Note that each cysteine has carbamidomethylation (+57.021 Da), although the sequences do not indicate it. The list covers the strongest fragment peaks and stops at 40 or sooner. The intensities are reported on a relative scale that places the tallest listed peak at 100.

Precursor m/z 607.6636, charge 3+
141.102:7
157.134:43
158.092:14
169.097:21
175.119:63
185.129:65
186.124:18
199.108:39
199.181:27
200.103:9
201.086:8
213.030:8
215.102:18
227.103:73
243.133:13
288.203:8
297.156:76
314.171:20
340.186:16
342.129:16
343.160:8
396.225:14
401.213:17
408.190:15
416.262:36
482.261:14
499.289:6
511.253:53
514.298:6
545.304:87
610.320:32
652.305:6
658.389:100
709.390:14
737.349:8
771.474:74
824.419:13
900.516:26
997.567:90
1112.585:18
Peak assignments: 141.102 internal PA-CO | 157.134 a2 | 158.092 y1-NH3 | 169.097 internal PA | 175.119 y1 | 185.129 b2 | 199.108 internal EP-CO | 200.103 internal AQ | 201.086 internal AE | 215.102 internal VD | 227.103 internal EP | 243.133 internal EL | 288.203 y2 | 297.156 internal PAQ | 314.171 b3 | 340.186 internal PEL | 342.129 internal DPE | 343.160 internal QVD | 396.225 internal PAQV | 416.262 y3 | 482.261 b5 | 499.289 y8^2 | 511.253 internal PAQVD | 545.304 y4 | 610.320 b6 | 658.389 y5 | 709.390 b7 | 771.474 y6 | 824.419 b8 | 900.516 y7 | 997.567 y8 | 1112.585 y9
Call: LAEPAQVDPELLEQLR
P(correct): 0.99
Also possible: none
Modifications: none; Cleavages seen: 13 of 15; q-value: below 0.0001; Neutral mass: 1819.969 Da; Stretches of unproven order: L1-A2, P4-A5

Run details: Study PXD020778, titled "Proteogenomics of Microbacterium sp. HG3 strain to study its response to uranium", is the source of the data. The sample under study is from Microbacterium sp. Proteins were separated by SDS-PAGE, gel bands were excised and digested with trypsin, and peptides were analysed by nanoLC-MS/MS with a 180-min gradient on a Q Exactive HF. The sample: strain: HG3. The digest was prepared with trypsin. The spectra were recorded on Q Exactive HF.